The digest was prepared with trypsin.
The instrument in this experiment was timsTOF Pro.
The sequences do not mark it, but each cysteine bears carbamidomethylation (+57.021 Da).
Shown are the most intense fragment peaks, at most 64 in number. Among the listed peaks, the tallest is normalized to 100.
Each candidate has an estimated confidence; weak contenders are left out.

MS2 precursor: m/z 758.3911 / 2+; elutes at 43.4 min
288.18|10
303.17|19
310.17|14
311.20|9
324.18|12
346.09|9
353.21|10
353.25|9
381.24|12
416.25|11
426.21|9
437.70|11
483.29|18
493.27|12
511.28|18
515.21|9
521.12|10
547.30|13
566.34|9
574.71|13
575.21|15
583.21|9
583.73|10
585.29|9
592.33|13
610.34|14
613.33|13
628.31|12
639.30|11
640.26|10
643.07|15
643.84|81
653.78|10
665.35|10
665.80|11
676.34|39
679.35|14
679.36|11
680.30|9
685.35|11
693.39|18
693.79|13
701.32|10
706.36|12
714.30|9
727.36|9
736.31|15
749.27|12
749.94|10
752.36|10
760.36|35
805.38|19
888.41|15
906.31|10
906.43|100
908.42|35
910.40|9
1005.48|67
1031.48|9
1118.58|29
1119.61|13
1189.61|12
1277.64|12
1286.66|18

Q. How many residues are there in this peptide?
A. 14 amino acid residues.

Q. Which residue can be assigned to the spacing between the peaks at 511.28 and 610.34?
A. The residue matching the gap of 99.06 is valine (V), residue mass 99.07.

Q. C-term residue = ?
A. Arginine [R].

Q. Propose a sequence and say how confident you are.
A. {"GTAPALVTEEMLQR": "near certain"}

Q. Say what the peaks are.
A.
y2 +QR: 303.17
y3 +L: 416.25
y4 +M: 547.30
y5 +E: 676.34
y6 +E: 805.38
y7 +T: 906.43
y9 +LV: 1118.58
y10 +A: 1189.61
y11 +P: 1286.66
y11++: 643.84
y12++ +A: 679.35
b6: 511.28
b7 +V: 610.34
y7-H2O: 888.41
b6-H2O: 493.27
b8-H2O: 693.39
a6: 483.29
internal PALV: 381.24

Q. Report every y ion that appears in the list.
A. y2, y3, y4, y5, y6, y7, y9, y10, y11 and y12.

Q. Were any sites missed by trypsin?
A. No missed cleavages.